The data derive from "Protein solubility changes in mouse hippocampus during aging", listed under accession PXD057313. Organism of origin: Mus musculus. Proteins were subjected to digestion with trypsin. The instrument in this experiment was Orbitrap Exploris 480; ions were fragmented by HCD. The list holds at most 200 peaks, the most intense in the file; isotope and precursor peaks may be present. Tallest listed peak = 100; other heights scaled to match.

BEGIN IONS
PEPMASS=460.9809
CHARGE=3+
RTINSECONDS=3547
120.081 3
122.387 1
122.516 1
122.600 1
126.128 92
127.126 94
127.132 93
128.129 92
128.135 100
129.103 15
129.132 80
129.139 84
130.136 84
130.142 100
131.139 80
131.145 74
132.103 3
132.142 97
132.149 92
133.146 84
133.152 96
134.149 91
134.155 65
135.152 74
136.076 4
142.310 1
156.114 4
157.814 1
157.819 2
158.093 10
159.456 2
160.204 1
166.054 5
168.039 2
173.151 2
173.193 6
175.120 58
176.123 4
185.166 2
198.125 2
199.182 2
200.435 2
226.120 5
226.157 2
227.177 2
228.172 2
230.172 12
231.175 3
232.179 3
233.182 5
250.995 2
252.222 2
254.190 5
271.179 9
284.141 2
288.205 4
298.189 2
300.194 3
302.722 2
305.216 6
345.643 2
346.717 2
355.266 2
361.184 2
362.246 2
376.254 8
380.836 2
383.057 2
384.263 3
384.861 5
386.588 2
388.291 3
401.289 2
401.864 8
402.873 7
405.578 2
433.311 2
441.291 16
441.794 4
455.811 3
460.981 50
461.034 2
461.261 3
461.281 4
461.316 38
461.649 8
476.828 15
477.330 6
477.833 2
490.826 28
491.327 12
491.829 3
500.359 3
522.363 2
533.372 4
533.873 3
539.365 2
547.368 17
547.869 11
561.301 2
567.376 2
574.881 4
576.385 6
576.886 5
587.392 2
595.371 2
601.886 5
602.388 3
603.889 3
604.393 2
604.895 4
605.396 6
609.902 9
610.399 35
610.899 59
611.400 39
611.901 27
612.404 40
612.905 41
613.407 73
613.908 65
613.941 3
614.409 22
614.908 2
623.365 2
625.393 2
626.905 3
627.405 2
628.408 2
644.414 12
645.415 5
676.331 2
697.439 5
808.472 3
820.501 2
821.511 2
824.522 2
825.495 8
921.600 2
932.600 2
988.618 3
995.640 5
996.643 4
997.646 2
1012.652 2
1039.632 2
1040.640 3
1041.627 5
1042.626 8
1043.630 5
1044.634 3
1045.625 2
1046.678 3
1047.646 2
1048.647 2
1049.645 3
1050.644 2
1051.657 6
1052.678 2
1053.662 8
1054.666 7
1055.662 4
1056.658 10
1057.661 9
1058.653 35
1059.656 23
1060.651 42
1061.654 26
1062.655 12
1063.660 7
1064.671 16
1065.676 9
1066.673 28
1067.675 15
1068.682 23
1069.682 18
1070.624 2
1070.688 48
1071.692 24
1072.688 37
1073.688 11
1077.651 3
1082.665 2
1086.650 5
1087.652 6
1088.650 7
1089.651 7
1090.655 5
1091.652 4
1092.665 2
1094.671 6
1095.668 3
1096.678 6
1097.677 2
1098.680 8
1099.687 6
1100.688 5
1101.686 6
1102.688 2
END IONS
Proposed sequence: [TMTpro]-K[TMTpro]GSVILR
Confidence: 99%
Chemical formula: C50[13C]14H115N13[15N]4O15; Precursor mass error: +7.2 ppm; Matched intensity: 58%; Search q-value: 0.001; Protein match: A-type potassium channel modulatory protein DPP6 (Dpp6, Q9Z218); Neutral mass: 1379.921 Da
Fragment assignments: [(126.128, "tag reporter"), (127.126, "tag reporter"), (127.132, "tag reporter"), (128.129, "tag reporter"), (128.135, "tag reporter"), (129.132, "tag reporter"), (129.139, "tag reporter"), (130.136, "tag reporter"), (130.142, "tag reporter"), (131.139, "tag reporter"), (131.145, "tag reporter"), (132.142, "tag reporter"), (132.149, "tag reporter"), (133.146, "tag reporter"), (133.152, "tag reporter"), (134.149, "tag reporter"), (134.155, "tag reporter"), (135.152, "tag reporter"), (158.093, "y1-NH3"), (175.120, "y1"), (176.123, "y1 13C"), (271.179, "y2-NH3"), (288.205, "y2"), (305.216, "cleaved tag"), (384.263, "y3-NH3"), (401.289, "y3"), (441.291, "b3²⁺"), (441.794, "b3²⁺ 13C"), (460.981, "precursor³⁺"), (490.826, "b4²⁺"), (491.327, "b4²⁺ 13C"), (491.829, "b4²⁺ 13C2"), (500.359, "y4"), (547.368, "b5²⁺"), (547.869, "b5²⁺ 13C"), (587.392, "y5"), (644.414, "y6"), (645.415, "y6 13C")]